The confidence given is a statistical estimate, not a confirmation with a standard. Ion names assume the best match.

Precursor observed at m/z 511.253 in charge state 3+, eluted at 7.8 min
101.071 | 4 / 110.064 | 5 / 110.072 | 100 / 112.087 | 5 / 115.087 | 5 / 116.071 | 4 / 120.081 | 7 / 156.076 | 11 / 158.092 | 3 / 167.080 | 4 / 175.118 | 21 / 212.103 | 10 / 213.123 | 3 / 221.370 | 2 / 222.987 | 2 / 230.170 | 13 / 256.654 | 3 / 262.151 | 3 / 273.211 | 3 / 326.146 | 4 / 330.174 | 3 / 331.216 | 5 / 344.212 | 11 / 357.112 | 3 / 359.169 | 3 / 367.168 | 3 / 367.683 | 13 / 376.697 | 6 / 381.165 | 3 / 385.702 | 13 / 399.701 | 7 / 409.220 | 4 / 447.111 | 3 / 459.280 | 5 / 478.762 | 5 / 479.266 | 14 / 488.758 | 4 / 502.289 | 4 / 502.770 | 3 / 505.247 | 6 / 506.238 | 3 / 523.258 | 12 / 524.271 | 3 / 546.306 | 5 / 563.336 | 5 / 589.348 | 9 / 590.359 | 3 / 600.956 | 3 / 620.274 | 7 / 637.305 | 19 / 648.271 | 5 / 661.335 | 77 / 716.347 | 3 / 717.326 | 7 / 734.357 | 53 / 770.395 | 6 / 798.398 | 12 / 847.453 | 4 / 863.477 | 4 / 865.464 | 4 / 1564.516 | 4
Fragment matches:
175.118,y_1
262.151,y_2
409.220,y_3
523.258,y_4
637.305,y_5
734.357,y_6
367.683,y_6^2+
331.216,b_1
459.280,b_2
546.306,b_3
661.335,b_4
798.398,b_5
399.701,b_5^2+
505.247,b_7^2+
158.092,y_1-17
506.238,y_4-17
620.274,y_5-17
716.347,y_6-18
717.326,y_6-17
359.169,y_6-17^2+
770.395,a_5
212.103,int PN
326.146,int PNN
101.071,Imm-Q
110.072,Imm-H
112.087,Imm-R-17
120.081,Imm-F
230.170,tag ion
Putative IDs: {"(+229.16)-TQSDHPNNFSR": "99%"}
PTMs: a TMT 6/10/11-plex tag on the N-terminus
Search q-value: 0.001
From protein: Zinc finger SWIM-type containing 8 (ZSWIM8, A0A8V0ZIA9)
Residues the ladder does not order: none

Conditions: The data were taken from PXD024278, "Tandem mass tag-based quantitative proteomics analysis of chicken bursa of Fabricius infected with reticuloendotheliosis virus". Organism of origin: Gallus gallus. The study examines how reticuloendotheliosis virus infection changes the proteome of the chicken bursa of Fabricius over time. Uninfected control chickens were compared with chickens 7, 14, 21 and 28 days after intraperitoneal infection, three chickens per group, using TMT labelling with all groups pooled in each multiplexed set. The digestion used trypsin. These are HCD spectra acquired on Q Exactive Plus.